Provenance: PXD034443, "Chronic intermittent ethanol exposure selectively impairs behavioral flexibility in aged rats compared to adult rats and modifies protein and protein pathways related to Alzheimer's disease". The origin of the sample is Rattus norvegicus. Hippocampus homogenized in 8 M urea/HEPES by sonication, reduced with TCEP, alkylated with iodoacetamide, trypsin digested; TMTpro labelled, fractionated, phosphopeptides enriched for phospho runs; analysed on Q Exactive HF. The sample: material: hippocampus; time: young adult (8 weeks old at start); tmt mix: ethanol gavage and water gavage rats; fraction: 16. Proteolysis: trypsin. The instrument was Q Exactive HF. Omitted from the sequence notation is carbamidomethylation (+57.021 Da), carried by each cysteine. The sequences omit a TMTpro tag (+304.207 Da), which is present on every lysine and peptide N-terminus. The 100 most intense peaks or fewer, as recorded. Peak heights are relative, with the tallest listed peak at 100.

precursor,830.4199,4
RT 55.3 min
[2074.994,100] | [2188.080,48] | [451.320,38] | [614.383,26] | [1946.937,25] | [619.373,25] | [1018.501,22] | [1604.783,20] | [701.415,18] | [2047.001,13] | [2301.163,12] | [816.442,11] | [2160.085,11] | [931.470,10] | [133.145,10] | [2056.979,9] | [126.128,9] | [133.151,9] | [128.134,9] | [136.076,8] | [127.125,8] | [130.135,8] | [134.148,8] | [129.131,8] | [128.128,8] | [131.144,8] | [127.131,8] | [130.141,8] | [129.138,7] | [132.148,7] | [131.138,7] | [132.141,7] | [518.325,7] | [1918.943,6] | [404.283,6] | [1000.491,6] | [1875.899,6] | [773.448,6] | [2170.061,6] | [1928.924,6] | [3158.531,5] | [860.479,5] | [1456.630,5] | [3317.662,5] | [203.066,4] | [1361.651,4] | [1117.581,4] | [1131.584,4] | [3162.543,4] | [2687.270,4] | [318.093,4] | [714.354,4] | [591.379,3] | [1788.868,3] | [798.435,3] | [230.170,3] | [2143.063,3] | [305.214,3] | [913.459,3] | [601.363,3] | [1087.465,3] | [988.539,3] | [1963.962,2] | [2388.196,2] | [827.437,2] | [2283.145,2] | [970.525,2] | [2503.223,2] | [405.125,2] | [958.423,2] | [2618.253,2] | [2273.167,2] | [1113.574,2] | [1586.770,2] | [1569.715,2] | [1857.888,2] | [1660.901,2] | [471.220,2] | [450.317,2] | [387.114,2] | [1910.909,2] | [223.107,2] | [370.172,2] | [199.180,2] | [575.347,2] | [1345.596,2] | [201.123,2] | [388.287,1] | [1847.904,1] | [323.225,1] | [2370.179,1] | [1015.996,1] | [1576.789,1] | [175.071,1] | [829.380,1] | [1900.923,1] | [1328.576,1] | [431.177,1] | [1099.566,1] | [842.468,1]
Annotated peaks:
y1: 451.320
y2: 614.383
y3: 701.415
y4: 816.442
y5: 931.470
y6: 1018.501
y7: 1131.584
b1: 404.283
b2: 518.325
b3: 619.373
b5: 773.448
b6: 860.479
b7: 988.539
b8: 1117.581
b10: 1361.651
b12: 1604.783
b14: 1788.868
b15: 1875.899
b16: 1946.937
b17: 2074.994
b18: 2188.080
b19: 2301.163
b20: 2388.196
b21: 2503.223
b22: 2618.253
y4-18: 798.435
y5-18: 913.459
y6-18: 1000.491
y7-18: 1113.574
b3-18: 601.363
b6-18: 842.468
b7-18: 970.525
b8-18: 1099.566
b12-18: 1586.770
b15-18: 1857.888
b16-18: 1928.924
b17-18: 2056.979
b18-18: 2170.061
b19-18: 2283.145
b20-18: 2370.179
b23-18: 2687.270
a3: 591.379
a12: 1576.789
a15: 1847.904
a16: 1918.943
a17: 2047.001
a18: 2160.085
a19: 2273.167
int(SS): 175.071
int(LS): 201.123
int(DS): 203.066
int(SDD): 318.093
int(NTPG): 370.172
int(SDDS): 405.125
int(LSDD): 431.177
int(PSSAQ): 471.220
imm. Y: 136.076
cleaved tag: 305.214
reporter ion: 126.128
reporter ion: 127.125
reporter ion: 127.131
reporter ion: 128.128
reporter ion: 128.134
reporter ion: 129.131
reporter ion: 129.138
reporter ion: 130.135
reporter ion: 130.141
reporter ion: 131.138
reporter ion: 131.144
reporter ion: 132.141
reporter ion: 132.148
reporter ion: 133.145
reporter ion: 133.151
reporter ion: 134.148
Possible peptides:
* VNTPGSQEEDSRPSSAQLLSDDSYK - 0.99
Mods: only the fixed ones
Molecular formula: C127[13C]14H226N34[15N]4O53
Monoisotopic mass: 3317.6509 Da
Precursor mass error: -0.1 ppm
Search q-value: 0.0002
Organism: Rattus norvegicus
Measured neutral mass: 3317.650 Da